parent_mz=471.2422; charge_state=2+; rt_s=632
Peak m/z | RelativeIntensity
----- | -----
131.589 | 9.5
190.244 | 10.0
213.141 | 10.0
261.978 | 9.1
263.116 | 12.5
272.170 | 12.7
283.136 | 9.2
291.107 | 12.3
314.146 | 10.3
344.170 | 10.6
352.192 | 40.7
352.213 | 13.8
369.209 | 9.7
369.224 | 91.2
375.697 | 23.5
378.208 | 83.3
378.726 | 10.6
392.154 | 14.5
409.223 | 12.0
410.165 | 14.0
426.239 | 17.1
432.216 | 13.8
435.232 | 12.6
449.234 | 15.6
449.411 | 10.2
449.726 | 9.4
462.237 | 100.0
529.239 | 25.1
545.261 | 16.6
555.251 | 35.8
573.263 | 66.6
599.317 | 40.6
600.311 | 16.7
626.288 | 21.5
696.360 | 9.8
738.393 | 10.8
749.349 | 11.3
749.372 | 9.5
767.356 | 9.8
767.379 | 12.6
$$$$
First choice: (cam)-ERETPPR
Confidence: 0.70
Alternative assignments: E(cam)RETPPR - 0.20
These differ only in where the modification sits.
Measured neutral mass: 940.470 Da
Ions assigned (first sequence): 462.237 -> parent-H2O++, 369.224 -> y3, 378.208 -> y6++, 573.263 -> b4, 352.192 -> y3-NH3, 599.317 -> y5, 555.251 -> b4-H2O, 272.170 -> y2, 767.379 -> b6, 749.349 -> b6-H2O, 738.393 -> y6-NH3, 369.209 -> y6-H2O++

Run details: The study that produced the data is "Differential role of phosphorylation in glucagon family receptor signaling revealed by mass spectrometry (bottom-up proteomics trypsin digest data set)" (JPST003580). Species sampled: Homo sapiens. Sample conditions: strain: FreeStyle 293-F; material: cells; treatment: biotinylated GCGR agonist; dose: 1 µM; time: 10 min. Proteolysis: trypsin.